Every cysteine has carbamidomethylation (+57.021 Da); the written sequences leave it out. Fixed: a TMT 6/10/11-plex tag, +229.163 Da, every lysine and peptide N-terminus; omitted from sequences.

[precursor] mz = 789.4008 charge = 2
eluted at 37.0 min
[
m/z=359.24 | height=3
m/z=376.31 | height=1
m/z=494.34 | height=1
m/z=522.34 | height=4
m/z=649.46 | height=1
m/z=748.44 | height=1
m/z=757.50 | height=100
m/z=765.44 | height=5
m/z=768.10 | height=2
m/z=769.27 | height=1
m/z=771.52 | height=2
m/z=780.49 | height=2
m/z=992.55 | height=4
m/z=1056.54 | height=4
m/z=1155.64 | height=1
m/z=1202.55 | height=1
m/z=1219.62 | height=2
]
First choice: EYPM(+15.99)YSGEK
Confidence: fairly high
Other candidates: none
Modified residues: oxidation on M4; Formula: C65[13C]8H110N12[15N]2O22S; Calculated mass: 1576.7849 Da; Error: +1.4 ppm; Cleavages seen: 2 of 8; Protein's organism: Homo sapiens
Matched peaks: 376.31 = y(1); 494.34 = a(2); 522.34 = b(2); 748.44 = b(4)-H2O; 780.49 = p-H2O 2+; 1056.54 = y(7)

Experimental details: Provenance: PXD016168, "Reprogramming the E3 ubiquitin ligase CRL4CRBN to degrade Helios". The sample was taken from Homo sapiens. Sample conditions: run type: fraction series; strain: Jurkat; material: cells; health: T-cell acute lymphoblastic leukemia cell line; time: 4 hours; tmt channels: vehicle (DMSO) x3, ALV1 1 µM, ALV2 1 µM; fraction: 9. Digestion of the proteins employed trypsin. Instrument: Orbitrap Fusion Lumos, CID. Fragment m/z values are accurate only to about 0.5.